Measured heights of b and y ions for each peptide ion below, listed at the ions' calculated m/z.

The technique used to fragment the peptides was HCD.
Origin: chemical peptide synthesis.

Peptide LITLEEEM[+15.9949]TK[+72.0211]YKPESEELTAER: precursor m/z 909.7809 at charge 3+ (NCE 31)
175.119 100 y1
227.175 92 b2
304.162 10 y2
328.223 29 b3
375.199 2 y3
424.211 4 y7²⁺
441.307 1 b4
580.775 2 y10²⁺
589.330 2 y5
644.823 13 y11²⁺
720.352 4 b11²⁺
876.936 3 y14²⁺
897.448 1 b14²⁺
934.448 9 y8
1014.975 8 y16²⁺
1063.490 8 y9
1079.496 18 y17²⁺
1144.018 4 y18²⁺
1160.543 56 y10
1200.560 14 y19²⁺
1212.591 2 b20²⁺
1307.626 14 y21²⁺
1439.697 2 b11
1451.701 2 y12

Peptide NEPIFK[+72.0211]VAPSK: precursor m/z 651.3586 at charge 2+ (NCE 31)
147.113 25 y1
234.145 13 y2
244.093 44 b2
331.198 75 y3
341.146 14 b3
351.213 1 y6²⁺
402.235 39 y4
424.747 7 y7²⁺
454.230 6 b4
481.289 1 y8²⁺
486.263 3 b8²⁺
501.303 30 y5
529.816 100 y9²⁺
601.298 3 b5
701.419 24 y6
801.414 2 b6
848.488 96 y7
900.483 2 b7
961.572 18 y8
971.520 3 b8
1058.625 98 y9

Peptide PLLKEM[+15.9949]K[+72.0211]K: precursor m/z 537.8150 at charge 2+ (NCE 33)
147.113 8 y1
211.144 55 b2
312.157 1 y4²⁺
324.228 5 b3
432.747 1 y6²⁺
452.323 1 b4
489.289 1 y7²⁺
494.264 8 y3
581.366 1 b5
751.402 49 y5
864.486 100 y6
977.570 23 y7

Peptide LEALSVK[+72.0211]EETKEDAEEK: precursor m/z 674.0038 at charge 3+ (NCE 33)
147.113 29 y1
243.134 100 b2
276.155 26 y2
314.171 45 b3
405.198 4 y3
476.235 21 y4
591.262 8 y5
604.270 3 y10²⁺
704.328 38 y11²⁺
715.375 3 b12²⁺
720.305 10 y6
753.862 21 y12²⁺
797.378 49 y13²⁺
848.400 14 y7
853.920 18 y14²⁺
889.439 44 y15²⁺
949.447 15 y8
953.960 8 y16²⁺
1078.490 19 y9
1207.532 38 y10
1407.649 21 y11
1506.717 7 y12
1593.749 5 y13

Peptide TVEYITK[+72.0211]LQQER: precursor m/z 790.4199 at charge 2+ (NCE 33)
175.119 100 y1
201.123 15 b2
330.166 13 b3
493.229 20 b4
606.313 15 b5
707.361 8 b6
1276.678 10 b10

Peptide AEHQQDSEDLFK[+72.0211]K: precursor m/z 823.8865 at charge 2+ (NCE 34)
147.113 38 y1
201.087 4 b2
338.146 57 b3
347.229 100 y2
466.204 30 b4
494.297 37 y3
520.699 7 b9²⁺
594.263 12 b5
607.381 24 y4
709.290 17 b6
722.408 12 y5
723.847 39 y11²⁺
788.368 5 y12²⁺
796.322 5 b7
851.451 4 y6
925.365 12 b8
938.483 20 y7
1040.392 47 b9
1053.510 22 y8
1153.476 40 b10
1181.568 20 y9
1300.544 32 b11
1309.627 18 y10
1446.686 3 y11
1500.660 4 b12

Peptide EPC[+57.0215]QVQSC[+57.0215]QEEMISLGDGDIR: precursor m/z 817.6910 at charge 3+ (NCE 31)
175.119 25 y1
202.119 1 y3²⁺
227.103 3 b2
288.143 2 y5²⁺
288.203 81 y2
403.230 2 y3
416.712 1 y8²⁺
460.251 22 y4
515.192 4 b4
575.278 18 y5
614.260 30 b5
632.300 98 y6
667.816 2 y12²⁺
742.319 26 b6
745.384 29 y7
829.351 14 b7
832.416 100 y8
919.406 4 y16²⁺
945.500 36 y9
968.941 2 y17²⁺
989.382 15 b8
1076.541 10 y10
1117.440 6 b9
1205.583 11 y11
1246.483 3 b10
1334.626 3 y12
1375.525 9 b11
1506.566 2 b12

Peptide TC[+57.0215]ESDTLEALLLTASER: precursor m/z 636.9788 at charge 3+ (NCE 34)
175.119 29 y1
262.086 9 b2
304.162 3 y2
391.128 6 b3
391.194 17 y3
462.231 40 y4
563.278 100 y5
593.187 6 b5
676.362 92 y6
694.235 19 b6
789.446 64 y7
807.319 15 b7
902.531 16 y8
936.362 15 b8
973.568 16 y9
1007.399 30 b9
1102.610 5 y10
1120.483 9 b10

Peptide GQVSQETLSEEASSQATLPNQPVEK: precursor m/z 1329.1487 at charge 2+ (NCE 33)
186.087 15 b2
276.155 6 y2
285.156 6 b3
472.277 50 y4
714.378 5 y6
811.431 100 y7
924.515 14 y8
1025.563 7 y9
1096.600 9 y10
1398.722 8 y13

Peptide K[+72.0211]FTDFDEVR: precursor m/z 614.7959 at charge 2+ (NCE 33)
175.119 12 y1
274.187 16 y2
348.192 13 b2
403.230 14 y3
441.204 1 y7²⁺
449.239 9 b3
518.257 6 y4
564.266 3 b4
665.325 30 y5
780.352 22 y6
826.362 1 b6
881.400 100 y7
1028.468 39 y8

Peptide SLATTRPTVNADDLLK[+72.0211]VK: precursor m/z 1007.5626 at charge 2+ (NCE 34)
147.113 40 y1
201.123 23 b2
246.181 42 y2
272.160 11 b3
373.208 6 b4
446.297 47 y3
559.381 13 y4
630.357 26 b6
671.833 21 b13²⁺
672.465 9 y5
728.376 6 b14²⁺
871.986 5 y15²⁺
927.526 16 b9
1041.569 10 b10
1112.606 7 b11
1227.633 25 b12
1342.660 100 b13
1384.768 5 y12
1455.744 35 b14
1568.828 67 b15
1742.965 9 y15
1768.944 16 b16

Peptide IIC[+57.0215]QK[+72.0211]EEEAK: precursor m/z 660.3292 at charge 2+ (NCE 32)
147.113 60 y1
218.150 59 y2
227.175 84 b2
347.193 15 y3
403.201 3 y6²⁺
467.230 1 y7²⁺
476.235 35 y4
487.237 4 b7²⁺
515.265 13 b4
551.758 3 b8²⁺
605.278 43 y5
805.394 100 y6
933.452 62 y7

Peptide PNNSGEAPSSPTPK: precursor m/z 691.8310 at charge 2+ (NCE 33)
147.113 25 y1
212.103 92 b2
244.166 100 y2
326.146 24 b3
713.383 83 y7
784.420 65 y8
970.484 33 y10
1057.516 61 y11
1171.559 60 y12